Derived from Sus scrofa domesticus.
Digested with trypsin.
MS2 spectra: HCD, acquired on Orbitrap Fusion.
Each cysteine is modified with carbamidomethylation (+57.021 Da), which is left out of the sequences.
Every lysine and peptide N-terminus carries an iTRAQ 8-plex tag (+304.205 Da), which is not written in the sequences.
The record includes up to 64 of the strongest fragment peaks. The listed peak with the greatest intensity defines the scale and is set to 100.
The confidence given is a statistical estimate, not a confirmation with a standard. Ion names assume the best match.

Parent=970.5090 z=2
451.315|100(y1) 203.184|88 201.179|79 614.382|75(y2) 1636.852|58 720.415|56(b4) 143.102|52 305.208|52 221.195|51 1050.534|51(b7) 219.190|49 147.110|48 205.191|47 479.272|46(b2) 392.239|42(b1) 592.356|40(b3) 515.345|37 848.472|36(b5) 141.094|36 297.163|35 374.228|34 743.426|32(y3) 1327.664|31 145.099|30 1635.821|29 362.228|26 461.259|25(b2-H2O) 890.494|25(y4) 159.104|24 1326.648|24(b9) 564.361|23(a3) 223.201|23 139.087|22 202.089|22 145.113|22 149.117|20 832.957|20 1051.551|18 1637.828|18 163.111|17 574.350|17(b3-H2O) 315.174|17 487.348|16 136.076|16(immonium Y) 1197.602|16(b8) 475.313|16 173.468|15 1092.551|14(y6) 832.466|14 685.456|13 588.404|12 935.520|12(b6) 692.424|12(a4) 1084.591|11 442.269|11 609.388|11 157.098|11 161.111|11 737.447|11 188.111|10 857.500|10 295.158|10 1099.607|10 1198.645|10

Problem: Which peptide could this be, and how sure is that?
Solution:
1) SSLQQSDFEYK (confident)

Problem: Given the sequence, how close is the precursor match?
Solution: m/z calculated: 970.5147. Resulting error: -5.9 ppm.